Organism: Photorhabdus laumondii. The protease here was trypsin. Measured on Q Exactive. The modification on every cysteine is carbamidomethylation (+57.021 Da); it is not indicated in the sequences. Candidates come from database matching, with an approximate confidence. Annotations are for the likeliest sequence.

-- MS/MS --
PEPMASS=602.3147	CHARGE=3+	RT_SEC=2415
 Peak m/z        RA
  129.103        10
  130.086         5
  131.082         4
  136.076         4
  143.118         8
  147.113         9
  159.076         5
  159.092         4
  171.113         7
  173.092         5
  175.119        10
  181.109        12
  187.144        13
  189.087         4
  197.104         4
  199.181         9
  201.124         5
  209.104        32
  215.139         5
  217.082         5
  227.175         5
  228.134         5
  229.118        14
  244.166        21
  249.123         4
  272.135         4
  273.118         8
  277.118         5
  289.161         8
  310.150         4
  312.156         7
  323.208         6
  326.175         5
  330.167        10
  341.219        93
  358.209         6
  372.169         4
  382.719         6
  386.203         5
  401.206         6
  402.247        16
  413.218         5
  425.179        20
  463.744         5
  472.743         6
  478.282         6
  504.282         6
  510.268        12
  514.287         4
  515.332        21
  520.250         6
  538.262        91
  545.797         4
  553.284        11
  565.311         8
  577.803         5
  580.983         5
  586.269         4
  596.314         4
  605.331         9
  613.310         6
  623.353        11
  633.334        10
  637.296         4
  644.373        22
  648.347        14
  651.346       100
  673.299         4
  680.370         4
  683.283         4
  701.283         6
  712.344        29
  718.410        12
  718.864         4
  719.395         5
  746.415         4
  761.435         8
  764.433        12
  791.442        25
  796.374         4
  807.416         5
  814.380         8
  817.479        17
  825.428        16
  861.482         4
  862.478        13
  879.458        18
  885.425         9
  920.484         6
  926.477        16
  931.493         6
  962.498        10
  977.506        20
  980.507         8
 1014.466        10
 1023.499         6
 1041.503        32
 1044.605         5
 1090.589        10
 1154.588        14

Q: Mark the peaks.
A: 147.11 -> y1+ +K, 244.17 -> y2+ +P, 341.22 -> y3+ +P, 171.11 -> y3++, 478.28 -> y4+ +H, 565.31 -> y5+ +S, 712.34 -> y6+ +M(ox), 825.43 -> y7+ +I, 413.22 -> y7++, 926.48 -> y8+ +T, 463.74 -> y8++, 1041.50 -> y9+ +D, 1154.59 -> y10+ +I, 577.80 -> y10++, 209.10 -> b2+ +HA, 310.15 -> b3+ +T, 425.18 -> b4+ +D, 538.26 -> b5+ +L, 651.35 -> b6+ +I, 326.18 -> b6++, 764.43 -> b7+ +I, 382.72 -> b7++, 879.46 -> b8+ +D, 980.51 -> b9+ +T, 129.10 -> y1-H2O+, 130.09 -> y1-NH3+, 323.21 -> y3-H2O+, 648.35 -> y6-CH4SO+, 761.44 -> y7-CH4SO+, 807.42 -> y7-H2O+, 862.48 -> y8-CH4SO+, 977.51 -> y9-CH4SO+, 1023.50 -> y9-H2O+, 1090.59 -> y10-CH4SO+, 545.80 -> y10-CH4SO++, 520.25 -> b5-H2O+, 633.33 -> b6-H2O+, 746.42 -> b7-H2O+, 962.50 -> b9-H2O+, 181.11 -> a2+, 510.27 -> a5+, 623.35 -> a6+, 580.98 -> parent-CH4SO+++, 596.31 -> parent-H2O+++, 173.09 -> int. AT, 187.14 -> int. TI-CO, 189.09 -> int. TD-CO, 199.18 -> int. LI-CO, 201.12 -> int. DL-CO, 215.14 -> int. TI, 217.08 -> int. TD, 227.18 -> int. LI, 229.12 -> int. DL, 312.16 -> int. TDL-H2O, 330.17 -> int. TDL, 401.21 -> int. ATDL

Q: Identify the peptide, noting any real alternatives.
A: HATDLIIDTIM(ox)SHPPK - 0.99

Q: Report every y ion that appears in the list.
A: y1, y2, y3, y4, y5, y6, y7, y8, y9 and y10.